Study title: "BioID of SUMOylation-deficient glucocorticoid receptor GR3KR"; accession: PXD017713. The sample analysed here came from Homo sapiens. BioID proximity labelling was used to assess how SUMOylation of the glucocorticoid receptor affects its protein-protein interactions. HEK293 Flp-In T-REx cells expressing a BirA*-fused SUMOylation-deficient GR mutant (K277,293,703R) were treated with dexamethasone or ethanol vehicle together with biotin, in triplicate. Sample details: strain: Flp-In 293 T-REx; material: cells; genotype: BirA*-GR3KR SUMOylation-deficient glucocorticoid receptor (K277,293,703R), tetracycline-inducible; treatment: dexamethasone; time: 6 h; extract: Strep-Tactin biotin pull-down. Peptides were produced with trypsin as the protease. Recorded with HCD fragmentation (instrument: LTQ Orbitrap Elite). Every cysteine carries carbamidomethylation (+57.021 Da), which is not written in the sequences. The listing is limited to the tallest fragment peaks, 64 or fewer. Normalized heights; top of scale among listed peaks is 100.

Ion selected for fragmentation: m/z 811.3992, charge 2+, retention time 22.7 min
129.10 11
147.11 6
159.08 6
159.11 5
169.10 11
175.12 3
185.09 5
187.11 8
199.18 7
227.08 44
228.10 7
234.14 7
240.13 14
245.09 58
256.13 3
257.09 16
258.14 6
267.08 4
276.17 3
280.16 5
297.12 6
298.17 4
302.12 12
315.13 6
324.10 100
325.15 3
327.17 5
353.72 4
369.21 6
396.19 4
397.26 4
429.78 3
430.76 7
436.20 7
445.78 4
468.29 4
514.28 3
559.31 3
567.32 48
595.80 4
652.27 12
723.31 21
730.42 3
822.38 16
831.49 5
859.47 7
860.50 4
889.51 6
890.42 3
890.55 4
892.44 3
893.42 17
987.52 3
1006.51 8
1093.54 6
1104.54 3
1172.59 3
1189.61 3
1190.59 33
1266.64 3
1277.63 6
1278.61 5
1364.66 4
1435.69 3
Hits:
#1 VSASSPSLAVASQ[+0.9840]SDSK, high
Elemental formula: C66H112N18O29; Calculated monoisotopic mass: 1620.7843 Da; Precursor mass error: -0.3 ppm; Intensity explained: 35%; Protein: Glucocorticoid receptor (NR3C1, P04150); Protein's organism: Homo sapiens; Stretches of unproven order: V1-S2, S12-Q13, S14-D15
Fragment assignments: y1-H2O at 129.10, y1 at 147.11, a2 at 159.11, b2-H2O at 169.10, b2 at 187.11, y2 at 234.14, b3-H2O at 240.13, b3 at 258.14, internal PSL-H2O at 280.16, internal PSL at 298.17, b4-H2O at 327.17, internal PSLA at 369.21, y4 at 436.20, y12++ at 595.80, y6 at 652.27, y7 at 723.31, y8 at 822.38, y9 at 893.42, y10 at 1006.51, y11 at 1093.54, y12-H2O at 1172.59, y12 at 1190.59, y13 at 1277.63, y14 at 1364.66, y15 at 1435.69